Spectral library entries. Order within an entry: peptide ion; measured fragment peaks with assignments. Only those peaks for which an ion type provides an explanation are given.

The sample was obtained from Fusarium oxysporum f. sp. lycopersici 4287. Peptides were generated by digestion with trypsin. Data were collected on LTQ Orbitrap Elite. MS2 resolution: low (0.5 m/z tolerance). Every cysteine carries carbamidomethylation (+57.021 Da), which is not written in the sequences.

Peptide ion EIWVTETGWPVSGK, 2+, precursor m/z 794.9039
<peaks>
129.11 [8%] [y1-H2O]
130.20 [11%] [y1-NH3]
147.10 [8%] [y1]
159.09 [97%] [immonium W]
187.10 [16%] [y2-NH3]
204.15 [10%] [y2]
215.15 [35%] [a2]
225.15 [5%] [b2-H2O]
243.20 [19%] [b2]
291.22 [40%] [y3]
390.29 [5%] [y4]
411.15 [12%] [b3-H2O]
429.23 [20%] [b3]
430.20 [6%] [b3+i]
487.29 [100%] [y5]
488.32 [25%] [y5+i]
673.49 [11%] [y6]
674.49 [5%] [y6+i]
730.43 [15%] [y7 or a6]
831.55 [12%] [y8]
960.57 [6%] [y9]
1061.68 [25%] [y10]
1062.62 [11%] [y10+i]
1160.78 [9%] [y11]
1161.72 [6%] [y11+i]
</peaks>
Confidence in the match: 0.99

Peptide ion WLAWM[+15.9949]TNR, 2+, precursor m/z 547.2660
<peaks>
157.07 [10%] [y1-H2O]
175.10 [22%] [y1]
272.15 [100%] [a2]
289.18 [12%] [y2]
300.20 [26%] [b2]
371.16 [12%] [b3]
373.21 [12%] [y3-NH3]
390.25 [21%] [y3]
537.29 [18%] [y4]
723.36 [19%] [y5]
724.17 [6%] [y5+i]
794.48 [51%] [y6]
795.53 [13%] [y6+i]
907.48 [15%] [y7]
</peaks>
Confidence in the match: 0.99